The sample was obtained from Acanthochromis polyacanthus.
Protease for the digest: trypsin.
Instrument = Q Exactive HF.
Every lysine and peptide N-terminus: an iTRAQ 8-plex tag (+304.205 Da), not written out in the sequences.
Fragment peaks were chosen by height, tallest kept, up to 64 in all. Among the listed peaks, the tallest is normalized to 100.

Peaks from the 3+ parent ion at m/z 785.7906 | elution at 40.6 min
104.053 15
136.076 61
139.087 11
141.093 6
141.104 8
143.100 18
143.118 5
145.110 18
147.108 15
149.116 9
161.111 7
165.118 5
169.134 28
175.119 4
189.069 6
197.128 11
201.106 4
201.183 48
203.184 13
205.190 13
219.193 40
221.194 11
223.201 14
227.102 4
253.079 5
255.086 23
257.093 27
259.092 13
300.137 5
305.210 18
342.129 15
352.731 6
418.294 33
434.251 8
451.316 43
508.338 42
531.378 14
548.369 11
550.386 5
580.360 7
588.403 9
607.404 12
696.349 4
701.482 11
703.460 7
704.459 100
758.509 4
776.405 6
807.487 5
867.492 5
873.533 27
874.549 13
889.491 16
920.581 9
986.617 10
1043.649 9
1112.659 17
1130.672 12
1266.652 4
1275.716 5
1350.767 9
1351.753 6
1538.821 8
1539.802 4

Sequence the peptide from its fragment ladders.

The neutral mass is 2354.350 Da for the 3+ precursor at m/z 785.7906.

From the C-terminus, the y series, with water plus one proton (19.018) as its origin:
y1 451.316: +432.298 = K(+304.21)
y2 508.338: +57.022 = G
y3 607.404: +99.066 = V
y4 704.459: +97.055 = P
y6 874.549: +170.090 = possibly A + V, or G + L/I
How far from the last y ion to MH+? 1480.81 = a gap of unknown composition

b series (read from the N-terminus; start 1.007, a proton):
b1 418.294: +417.287 = L/I with the terminal +304.21
b2 531.378: +113.084 = L/I
b3 588.403: +57.025 = G
b4 701.482: +113.079 = L/I
b5 758.509: +57.027 = G
b6 873.533: +115.024 = D
b7 986.617: +113.084 = L/I
b8 1043.649: +57.032 = G
b9 1130.672: +87.023 = S
b11 1350.767: +220.095 = possibly G + Y
b13 1538.821: +188.054 = possibly G + M

From b 1350.767, y 874.549 and the neutral mass: 131.05 = M
From b 1538.821, y 874.549 and the neutral mass: 57.01 = G
From b 1538.821, y 704.459 and the neutral mass: 113.08 = L/I

Result: LLGLGDLGS(220.095 Da)MGLPVGK, incomplete where a mass is shown. Read L as L or I.

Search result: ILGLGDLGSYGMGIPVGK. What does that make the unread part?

220.095 = YG (calculated 220.085)
Peptide mass: 2354.349 Da (calculated).

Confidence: 0.99
Interpreted peaks: 451.316 y1, 508.338 y2, 607.404 y3, 704.459 y4, 352.731 y4^2, 874.549 y6, 418.294 b1, 531.378 b2, 588.403 b3, 701.482 b4, 758.509 b5, 873.533 b6, 986.617 b7, 1043.649 b8, 1130.672 b9, 1350.767 b11, 1538.821 b13, 1351.753 y11-H2O, 1112.659 b9-H2O, 1275.716 b10-H2O, 169.134 int PV-CO, 189.069 int GM, 197.128 int PV, 104.053 imm M, 136.076 imm Y, 305.210 intact tag